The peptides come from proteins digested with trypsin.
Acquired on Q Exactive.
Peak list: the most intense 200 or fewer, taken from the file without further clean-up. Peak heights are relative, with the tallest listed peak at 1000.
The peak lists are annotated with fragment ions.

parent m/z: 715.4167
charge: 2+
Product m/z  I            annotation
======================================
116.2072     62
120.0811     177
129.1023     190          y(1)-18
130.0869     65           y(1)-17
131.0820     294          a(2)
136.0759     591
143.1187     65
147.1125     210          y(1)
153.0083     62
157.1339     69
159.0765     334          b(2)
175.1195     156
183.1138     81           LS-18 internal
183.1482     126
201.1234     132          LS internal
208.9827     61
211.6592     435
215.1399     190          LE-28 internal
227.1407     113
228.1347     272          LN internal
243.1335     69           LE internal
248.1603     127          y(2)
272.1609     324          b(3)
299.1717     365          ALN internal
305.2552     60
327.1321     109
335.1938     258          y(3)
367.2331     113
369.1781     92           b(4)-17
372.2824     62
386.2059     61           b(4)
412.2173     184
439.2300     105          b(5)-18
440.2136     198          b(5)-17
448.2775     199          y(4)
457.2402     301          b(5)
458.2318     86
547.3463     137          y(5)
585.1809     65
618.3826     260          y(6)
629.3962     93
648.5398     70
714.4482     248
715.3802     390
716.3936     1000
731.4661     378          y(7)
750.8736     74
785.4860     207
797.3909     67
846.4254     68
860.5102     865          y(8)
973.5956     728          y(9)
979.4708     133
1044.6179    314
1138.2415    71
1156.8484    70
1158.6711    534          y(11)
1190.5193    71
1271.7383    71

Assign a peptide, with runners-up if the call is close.
SALNALELAVLSTK
Confidence: very high

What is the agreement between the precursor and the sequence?
Against the calculated m/z of 715.4167, the error is 0.0 ppm.